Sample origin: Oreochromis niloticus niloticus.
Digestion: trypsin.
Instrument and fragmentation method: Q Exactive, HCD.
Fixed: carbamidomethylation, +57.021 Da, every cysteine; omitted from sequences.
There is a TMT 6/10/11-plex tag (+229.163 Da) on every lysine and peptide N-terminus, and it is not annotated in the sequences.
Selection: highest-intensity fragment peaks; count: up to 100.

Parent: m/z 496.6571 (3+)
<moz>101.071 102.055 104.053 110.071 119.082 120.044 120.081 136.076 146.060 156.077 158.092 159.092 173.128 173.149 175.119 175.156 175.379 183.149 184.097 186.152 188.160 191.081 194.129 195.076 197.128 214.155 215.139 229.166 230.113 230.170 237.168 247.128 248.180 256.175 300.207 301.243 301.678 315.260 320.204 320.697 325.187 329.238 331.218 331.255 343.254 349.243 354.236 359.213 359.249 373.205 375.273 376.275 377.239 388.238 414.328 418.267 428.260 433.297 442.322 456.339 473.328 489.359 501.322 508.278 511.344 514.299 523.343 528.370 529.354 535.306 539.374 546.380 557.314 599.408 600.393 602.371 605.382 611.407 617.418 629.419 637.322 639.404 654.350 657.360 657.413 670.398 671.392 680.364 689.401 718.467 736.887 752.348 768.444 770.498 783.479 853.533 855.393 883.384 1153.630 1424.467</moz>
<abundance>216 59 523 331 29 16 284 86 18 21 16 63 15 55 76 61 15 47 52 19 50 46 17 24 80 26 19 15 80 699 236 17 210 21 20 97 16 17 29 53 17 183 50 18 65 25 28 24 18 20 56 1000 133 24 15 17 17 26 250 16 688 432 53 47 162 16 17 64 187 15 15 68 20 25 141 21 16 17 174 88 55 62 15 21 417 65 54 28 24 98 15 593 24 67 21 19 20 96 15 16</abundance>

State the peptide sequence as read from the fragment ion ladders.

The precursor sits at m/z 496.6571 with charge 3+, so the neutral mass is 1486.949 Da.

y series, reading in from the C-terminus, initial value water plus a proton (19.018):
y1 376.275: +357.257 = K(+229.16)
y2 489.359: +113.084 = L/I
y3 617.418: +128.059 = Q
y4 718.467: +101.049 = T
Last y ion to MH+: 769.49 = a gap, not read here

The b series goes from the N-terminus, and its starting value is a proton (1.007):
b1 329.238: +328.231 = V with the terminal +229.16
b2 442.322: +113.084 = L/I
b3 529.354: +87.032 = S
b4 657.413: +128.059 = Q
b5 770.498: +113.085 = L/I

The spectrum matches VLSQLTQLK, whose calculated mass is 1486.949 Da. The steps do not tell L from I, so the letters chosen there are not shown by the ladders.

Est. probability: 0.99
Assigned peaks:
* 101.071 = immonium Q
* 230.170 = tag ion
* 301.243 = a1
* 329.238 = b1
* 359.249 = y1-NH3
* 376.275 = y1
* 414.328 = a2
* 442.322 = b2
* 489.359 = y2
* 511.344 = b3-H2O
* 529.354 = b3
* 599.408 = y3-H2O
* 600.393 = y3-NH3
* 617.418 = y3
* 629.419 = a4
* 639.404 = b4-H2O
* 657.413 = b4
* 718.467 = y4
* 770.498 = b5
* 853.533 = b6-H2O